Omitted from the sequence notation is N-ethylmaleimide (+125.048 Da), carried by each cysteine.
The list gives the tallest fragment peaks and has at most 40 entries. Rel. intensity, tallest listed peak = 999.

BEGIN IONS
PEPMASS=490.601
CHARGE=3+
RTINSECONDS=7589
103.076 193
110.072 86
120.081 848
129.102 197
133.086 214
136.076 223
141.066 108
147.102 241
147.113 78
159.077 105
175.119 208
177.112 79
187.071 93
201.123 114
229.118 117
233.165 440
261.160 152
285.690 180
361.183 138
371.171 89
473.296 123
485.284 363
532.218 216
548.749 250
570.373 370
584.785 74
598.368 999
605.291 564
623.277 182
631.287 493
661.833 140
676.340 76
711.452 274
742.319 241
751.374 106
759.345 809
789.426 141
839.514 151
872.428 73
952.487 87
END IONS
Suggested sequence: IRTNLLQVCER [secure]
Modified residues: only the fixed ones
Formula: C62H108N20O19S
Theoretical neutral mass: 1468.7820 Da
Neutral mass: 1468.781 Da
Fragment ions:
m/z 175.12: y1
m/z 371.17: y5-H2O++
m/z 485.28: b4
m/z 532.22: y3
m/z 570.37: a5
m/z 598.37: b5
m/z 631.29: y4
m/z 711.45: b6
m/z 742.32: y5-NH3
m/z 759.35: y5
m/z 839.51: b7
m/z 872.43: y6

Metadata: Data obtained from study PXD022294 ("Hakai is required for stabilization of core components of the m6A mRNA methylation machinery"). Source organism: Drosophila melanogaster. Sample conditions: strain: S2R+; material: cells; genotype: control knockdown (lacZ dsRNA). Protein digestion was performed with trypsin. Recorded with HCD fragmentation (instrument: Q Exactive Plus).